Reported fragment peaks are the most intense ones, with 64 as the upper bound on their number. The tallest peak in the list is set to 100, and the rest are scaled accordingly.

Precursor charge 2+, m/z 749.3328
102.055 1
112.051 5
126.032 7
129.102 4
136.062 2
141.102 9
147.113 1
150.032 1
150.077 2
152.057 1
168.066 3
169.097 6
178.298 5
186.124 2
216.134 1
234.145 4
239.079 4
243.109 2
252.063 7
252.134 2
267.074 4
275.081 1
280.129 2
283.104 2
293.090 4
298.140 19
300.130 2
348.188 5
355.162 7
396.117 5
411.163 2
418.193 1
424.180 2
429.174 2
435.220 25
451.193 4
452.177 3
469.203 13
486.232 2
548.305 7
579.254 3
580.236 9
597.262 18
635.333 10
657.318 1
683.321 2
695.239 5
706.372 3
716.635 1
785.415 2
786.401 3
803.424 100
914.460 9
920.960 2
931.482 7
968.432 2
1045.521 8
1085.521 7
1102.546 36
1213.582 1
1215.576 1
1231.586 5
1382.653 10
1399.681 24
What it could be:
1. S(ph)VEGNQPASISNSK (prob. 99%)
Mods: phosphorylation on S1 | Monoisotopic mass: 1496.6508 Da | Explained intensity: 73% | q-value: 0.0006 | Neutral mass: 1496.651 Da
What each peak is:
102.055	Imm-E
129.102	y1-H2O
147.113	y1
169.097	b2-H3PO4
216.134	y2-H2O
234.145	y2
239.079	a2
243.109	int NQ
267.074	b2
298.140	b3-H3PO4
300.130	int GNQ
348.188	y3
355.162	b4-H3PO4
396.117	b3
418.193	y4-NH3
429.174	int EGNQ
435.220	y4
469.203	b5-H3PO4
548.305	y5
597.262	b6-H3PO4
635.333	y6
657.318	y13-NH3^2
695.239	b6
706.372	y7
785.415	y8-H2O
786.401	y8-NH3
803.424	y8
914.460	y9-NH3
931.482	y9
1045.521	y10
1085.521	y11-NH3
1102.546	y11
1213.582	y12-H2O
1231.586	y12

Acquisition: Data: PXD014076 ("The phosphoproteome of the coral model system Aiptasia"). Species of origin: Exaiptasia diaphana. Urea lysis, FASP trypsin/Lys-C digestion, high pH reversed-phase fractionation, TiO2 phosphopeptide enrichment, nanoLC on C18 with Q Exactive HF (DDA) or Orbitrap Fusion Lumos (DIA). Conditions of this sample: material: whole anemones; extract: TiO2 phosphopeptide enrichment after high pH fractionation. Digestion: trypsin. The peak lists were processed by MaxQuant, which moves fragments of known charge to their 1+ m/z.